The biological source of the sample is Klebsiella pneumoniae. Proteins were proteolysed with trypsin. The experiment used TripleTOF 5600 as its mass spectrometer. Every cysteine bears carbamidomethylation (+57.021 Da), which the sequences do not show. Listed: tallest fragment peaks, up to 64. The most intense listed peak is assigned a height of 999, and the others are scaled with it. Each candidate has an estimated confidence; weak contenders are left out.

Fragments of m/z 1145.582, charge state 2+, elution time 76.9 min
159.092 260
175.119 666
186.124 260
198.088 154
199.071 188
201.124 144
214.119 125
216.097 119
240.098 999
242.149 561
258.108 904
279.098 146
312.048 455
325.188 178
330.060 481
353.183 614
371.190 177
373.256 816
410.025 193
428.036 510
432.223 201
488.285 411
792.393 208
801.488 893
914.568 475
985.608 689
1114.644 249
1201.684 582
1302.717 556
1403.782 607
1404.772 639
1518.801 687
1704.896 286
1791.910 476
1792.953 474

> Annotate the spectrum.
175.119 = y1 +R, 373.256 = y3 +VV, 488.285 = y4 +D, 801.488 = y7 +SLL, 914.568 = y8 +L, 985.608 = y9 +A, 1114.644 = y10 +E, 1201.684 = y11 +S, 1302.717 = y12 +T, 1403.782 = y13 +T, 1518.801 = y14 +D, 1704.896 = y15 +W, 1791.910 = y16 +S, 258.108 = b2 +EQ, 371.190 = b3 +L, 240.098 = b2-H2O, 353.183 = b3-H2O, 198.088 = int QS-H2O, 201.124 = int LS, 216.097 = int QS, 242.149 = int QL, 159.092 = immonium W

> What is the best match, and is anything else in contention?
1. EQLQSWDTTSEALSLLDVVR | 0.99

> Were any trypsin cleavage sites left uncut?
No missed sites.

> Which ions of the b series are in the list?
b2 and b3.